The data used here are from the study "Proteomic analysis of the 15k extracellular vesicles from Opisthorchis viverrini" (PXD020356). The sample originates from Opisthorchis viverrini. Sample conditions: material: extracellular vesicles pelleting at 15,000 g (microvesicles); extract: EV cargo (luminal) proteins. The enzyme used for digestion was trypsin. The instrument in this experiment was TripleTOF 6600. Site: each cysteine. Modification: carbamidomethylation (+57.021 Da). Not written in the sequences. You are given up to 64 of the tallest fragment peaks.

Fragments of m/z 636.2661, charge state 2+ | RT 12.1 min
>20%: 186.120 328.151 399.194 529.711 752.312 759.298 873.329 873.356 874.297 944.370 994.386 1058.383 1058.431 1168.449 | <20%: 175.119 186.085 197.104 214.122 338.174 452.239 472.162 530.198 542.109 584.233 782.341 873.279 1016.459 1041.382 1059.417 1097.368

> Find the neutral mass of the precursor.
In daltons, 1270.518, from (m/z − 1.00728) × 2.

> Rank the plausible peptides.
{"NVNAGGCM(+15.99)NYR": "99%"}

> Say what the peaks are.
175.119 y1, 214.122 b2, 399.194 b4, 529.711 y9²⁺, 752.312 y6-CH4SO, 759.298 y5, 873.329 y7, 944.370 y8, 1041.382 y9-NH3, 1058.431 y9

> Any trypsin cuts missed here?
Missed sites: 0.

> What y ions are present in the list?
y1, y5, y7, y8 and y9.

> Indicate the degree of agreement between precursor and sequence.
The theoretical m/z is 636.2664, which gives an error of -0.5 ppm.